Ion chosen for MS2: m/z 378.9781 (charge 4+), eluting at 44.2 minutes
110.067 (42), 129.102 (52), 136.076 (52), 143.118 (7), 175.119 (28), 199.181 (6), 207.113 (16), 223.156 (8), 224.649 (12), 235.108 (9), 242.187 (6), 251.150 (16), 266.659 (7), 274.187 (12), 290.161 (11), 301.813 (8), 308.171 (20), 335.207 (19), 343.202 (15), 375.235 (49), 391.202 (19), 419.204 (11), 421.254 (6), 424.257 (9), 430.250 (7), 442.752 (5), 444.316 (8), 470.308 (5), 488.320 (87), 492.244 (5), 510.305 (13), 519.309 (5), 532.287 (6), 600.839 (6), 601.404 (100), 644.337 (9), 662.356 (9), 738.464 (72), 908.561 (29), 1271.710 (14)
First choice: LKAYEGLHLLTVR
Certainty: 0.99
Modified residues: none
Bonds covered: 11 of 12
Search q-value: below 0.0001
Protein match: PCI domain-containing protein (SMACR_06143, A0A8S8ZEF2)
Taxon: Sordaria macrospora
Neutral mass: 1511.883 Da
Ion assignments: y1+ = 175.119 | y2+ = 274.187 | y3+ = 375.235 | y4+ = 488.320 | y5+ = 601.404 | y6+ = 738.464 | y8+ = 908.561 | y9++ = 519.309 | y10++ = 600.839 | y11+ = 1271.710 | b2+ = 242.187 | b6+ = 662.356 | y4-H2O+ = 470.308 | y9-H2O++ = 510.305 | b6-H2O+ = 644.337 | int(AY-CO) = 207.113 | int(LH-CO) = 223.156 | int(AY) = 235.108 | int(LH) = 251.150 | int(GLH) = 308.171 | int(GLHL) = 421.254 | int(KAYE) = 492.244 | imm(Y) = 136.076

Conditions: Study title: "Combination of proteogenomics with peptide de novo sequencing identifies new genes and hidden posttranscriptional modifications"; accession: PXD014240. Sample species: Sordaria macrospora. Experimental condition: strain: R19027 (wild type); genotype: wild type; genome: PRJNA391581; material: mycelium; time: 7 days; medium: BMM liquid medium; method: trypsin digestion, pH 8. Digested with trypsin.